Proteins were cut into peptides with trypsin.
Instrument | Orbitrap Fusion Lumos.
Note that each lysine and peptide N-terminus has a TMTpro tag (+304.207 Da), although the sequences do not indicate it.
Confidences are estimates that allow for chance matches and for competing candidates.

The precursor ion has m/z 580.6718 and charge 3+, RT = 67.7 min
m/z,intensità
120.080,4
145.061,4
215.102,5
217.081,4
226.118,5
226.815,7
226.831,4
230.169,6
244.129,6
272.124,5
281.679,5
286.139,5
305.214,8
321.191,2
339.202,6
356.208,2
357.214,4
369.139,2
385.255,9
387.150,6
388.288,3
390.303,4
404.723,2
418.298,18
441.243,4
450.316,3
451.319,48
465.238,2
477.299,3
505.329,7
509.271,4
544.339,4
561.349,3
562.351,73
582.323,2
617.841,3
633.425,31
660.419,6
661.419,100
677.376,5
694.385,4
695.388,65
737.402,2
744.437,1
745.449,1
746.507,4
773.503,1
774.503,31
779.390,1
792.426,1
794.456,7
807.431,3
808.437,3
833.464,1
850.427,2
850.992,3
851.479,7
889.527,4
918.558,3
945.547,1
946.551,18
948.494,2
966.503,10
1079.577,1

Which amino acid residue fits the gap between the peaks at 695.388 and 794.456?
The step is 99.068; valine (V) has residue mass 99.068 and matches it.

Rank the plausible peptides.
LSGVLN(+0.98)GVDEK
Reliability: confident

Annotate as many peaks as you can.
{"661.419": "b4", "562.351": "b3", "695.388": "y3", "451.319": "y1", "774.503": "b5", "633.425": "a4", "946.551": "b7", "418.298": "b1", "966.503": "y6", "305.214": "cleaved tag", "794.456": "y4", "505.329": "b2", "851.479": "y5", "244.129": "internal SGV", "387.150": "internal N(+0.98)GVD", "677.376": "y3-H2O", "272.124": "internal N(+0.98)GV", "286.139": "internal LN(+0.98)G", "215.102": "internal VD", "226.118": "internal SGV-H2O", "281.679": "y2-H2O²⁺", "357.214": "internal SGVL", "889.527": "b6", "390.303": "a1", "145.061": "internal SG", "544.339": "b3-H2O", "746.507": "a5", "918.558": "a7", "948.494": "y6-H2O", "833.464": "y5-H2O"}

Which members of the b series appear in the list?
b1, b2, b3, b4, b5, b6 and b7.